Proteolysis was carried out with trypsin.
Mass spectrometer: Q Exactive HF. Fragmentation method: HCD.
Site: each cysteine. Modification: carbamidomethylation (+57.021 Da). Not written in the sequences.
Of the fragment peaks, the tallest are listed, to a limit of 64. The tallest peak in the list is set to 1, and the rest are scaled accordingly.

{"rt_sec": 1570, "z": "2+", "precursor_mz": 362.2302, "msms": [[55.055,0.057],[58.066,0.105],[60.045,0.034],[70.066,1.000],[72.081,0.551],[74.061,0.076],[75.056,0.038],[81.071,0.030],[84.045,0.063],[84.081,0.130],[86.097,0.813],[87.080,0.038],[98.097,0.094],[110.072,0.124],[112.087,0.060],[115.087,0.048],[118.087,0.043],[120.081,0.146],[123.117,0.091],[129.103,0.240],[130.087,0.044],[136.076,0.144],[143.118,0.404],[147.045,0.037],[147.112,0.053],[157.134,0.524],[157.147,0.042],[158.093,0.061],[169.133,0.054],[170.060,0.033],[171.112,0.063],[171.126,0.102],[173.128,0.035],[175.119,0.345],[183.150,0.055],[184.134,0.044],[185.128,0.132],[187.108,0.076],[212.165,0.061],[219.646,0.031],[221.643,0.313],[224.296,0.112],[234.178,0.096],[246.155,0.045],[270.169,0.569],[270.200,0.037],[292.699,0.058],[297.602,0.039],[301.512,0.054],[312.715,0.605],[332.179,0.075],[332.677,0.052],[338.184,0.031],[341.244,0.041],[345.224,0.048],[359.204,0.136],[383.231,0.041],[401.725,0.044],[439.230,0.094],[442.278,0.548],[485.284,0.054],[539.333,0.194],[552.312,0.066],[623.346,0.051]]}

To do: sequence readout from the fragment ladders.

Precursor: m/z 362.2302; charge: 2+; neutral mass: 722.446 Da.

With water plus a proton (19.018) as the starting point, the y ladder from the C-terminus reads:
y1 175.119: +156.101 = R
y2 246.155: +71.036 = A
y3 345.224: +99.069 = V
y4 442.278: +97.054 = P
y5 539.333: +97.055 = P
Intact peptide (MH+) less the final y ion: 184.12 = a mass that would fit A + L/I

The steps fix [184.12 Da]PPVAR, where a mass stands for residues that they leave open.

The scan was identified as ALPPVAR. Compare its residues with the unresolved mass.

184.12 Da is AL, whose residues add up to 184.121.
Peptide mass: 722.444 Da (calculated).

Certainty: 98%
Explained peaks: y_1 175.119, y_2 246.155, y_3 345.224, y_4 442.278, y_4^2 221.643, y_5 539.333, y_5^2 270.169, b_2 185.128, y_1-NH3 158.093, a_2 157.134, int(VA-CO) 143.118, int(VA) 171.112, imm. P 70.066, imm. V 72.081, imm. L/I 86.097, imm. R-NH3 112.087